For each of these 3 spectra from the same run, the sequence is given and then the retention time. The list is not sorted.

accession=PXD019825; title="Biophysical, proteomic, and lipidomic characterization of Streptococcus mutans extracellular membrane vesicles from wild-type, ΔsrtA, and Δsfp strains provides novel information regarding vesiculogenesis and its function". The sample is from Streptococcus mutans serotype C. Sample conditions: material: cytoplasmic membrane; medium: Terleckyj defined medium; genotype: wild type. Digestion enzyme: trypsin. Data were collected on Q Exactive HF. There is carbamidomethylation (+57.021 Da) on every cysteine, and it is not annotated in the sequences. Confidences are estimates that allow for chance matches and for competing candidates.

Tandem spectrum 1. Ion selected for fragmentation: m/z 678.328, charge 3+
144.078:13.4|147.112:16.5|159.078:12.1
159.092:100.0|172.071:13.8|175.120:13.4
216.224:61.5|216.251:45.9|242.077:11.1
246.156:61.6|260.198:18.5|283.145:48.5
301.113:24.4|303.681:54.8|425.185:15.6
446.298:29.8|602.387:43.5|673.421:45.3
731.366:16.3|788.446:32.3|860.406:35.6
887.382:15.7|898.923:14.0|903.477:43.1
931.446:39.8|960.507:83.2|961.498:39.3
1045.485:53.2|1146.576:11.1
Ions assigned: 159.092 [W immonium]; 960.507 [y10]; 673.421 [y7]; 602.387 [y6]; 903.477 [y9]; 931.446 [y18²⁺]; 788.446 [y8]; 446.298 [y4]; 301.113 [b3]; 260.198 [y2]; 147.112 [y1]; 887.382 [b9]; 172.071 [b2]; 144.078 [a2]; 1146.576 [y11]
Top candidate: NGEDAKGTNWGN[Deamidated]DAGVSVLK
Chance of being right: 98%
Close rivals: nothing close
RT: 54.5 min

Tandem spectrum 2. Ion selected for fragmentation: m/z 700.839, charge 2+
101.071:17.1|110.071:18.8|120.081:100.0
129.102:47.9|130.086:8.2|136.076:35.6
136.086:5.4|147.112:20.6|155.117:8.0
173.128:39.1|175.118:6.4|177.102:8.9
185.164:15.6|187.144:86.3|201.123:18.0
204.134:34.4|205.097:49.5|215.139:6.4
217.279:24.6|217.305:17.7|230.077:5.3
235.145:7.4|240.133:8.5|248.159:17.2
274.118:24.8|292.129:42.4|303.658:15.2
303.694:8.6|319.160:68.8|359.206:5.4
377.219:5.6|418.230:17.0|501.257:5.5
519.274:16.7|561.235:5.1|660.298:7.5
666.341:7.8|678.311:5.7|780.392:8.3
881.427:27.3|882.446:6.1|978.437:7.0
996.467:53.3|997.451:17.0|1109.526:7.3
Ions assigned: 120.081 [F immonium]; 319.160 [y3]; 996.467 [y9]; 205.097 [b2]; 129.102 [y1-H2O]; 292.129 [b3]; 173.128 [int(SI-CO)]; 204.134 [y2]; 881.427 [y8]; 274.118 [b3-H2O]; 147.112 [y1]; 201.123 [int(SI)]; 418.230 [y4]; 519.274 [y5]; 177.102 [a2]; 780.392 [y7]; 130.086 [y1-NH3]; 666.341 [y6]; 1109.526 [y10]; 978.437 [y9-H2O]; 501.257 [y5-H2O]
Top candidate: FGSIDTNFTVN[Deamidated]GK
Chance of being right: 99%
Close rivals: nothing close
RT: 68.5 min

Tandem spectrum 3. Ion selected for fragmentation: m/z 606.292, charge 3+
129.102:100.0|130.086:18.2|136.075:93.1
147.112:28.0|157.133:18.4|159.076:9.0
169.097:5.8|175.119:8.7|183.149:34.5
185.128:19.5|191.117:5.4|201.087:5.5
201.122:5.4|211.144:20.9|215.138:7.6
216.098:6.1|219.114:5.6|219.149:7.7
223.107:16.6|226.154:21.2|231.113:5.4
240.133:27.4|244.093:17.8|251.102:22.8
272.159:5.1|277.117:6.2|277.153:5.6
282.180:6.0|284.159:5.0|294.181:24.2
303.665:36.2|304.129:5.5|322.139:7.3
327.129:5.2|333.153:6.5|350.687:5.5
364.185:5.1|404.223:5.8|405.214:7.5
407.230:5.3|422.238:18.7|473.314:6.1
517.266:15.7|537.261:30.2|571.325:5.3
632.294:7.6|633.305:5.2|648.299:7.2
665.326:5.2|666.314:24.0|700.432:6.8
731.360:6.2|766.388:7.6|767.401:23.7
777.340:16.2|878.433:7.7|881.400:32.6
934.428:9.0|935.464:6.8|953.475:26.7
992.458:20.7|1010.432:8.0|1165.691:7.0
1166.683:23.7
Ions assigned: 129.102 [y1-H2O]; 136.075 [Y immonium]; 881.400 [y7]; 537.261 [y4]; 147.112 [y1]; 294.181 [y2]; 666.314 [y5]; 185.128 [b2]; 422.238 [y3]; 157.133 [a2]; 130.086 [y1-NH3]; 777.340 [y6-NH3]; 1010.432 [y8]; 405.214 [y3-NH3]; 322.139 [int(ASY)]; 648.299 [y5-H2O]; 277.153 [y2-NH3]; 304.129 [int(ASY-H2O)]; 272.159 [b3]; 364.185 [int(SYL)]
Top candidate: LASYLTSAESQEN[Deamidated]QFK
Chance of being right: 95%
Close rivals: nothing close
RT: 60.2 min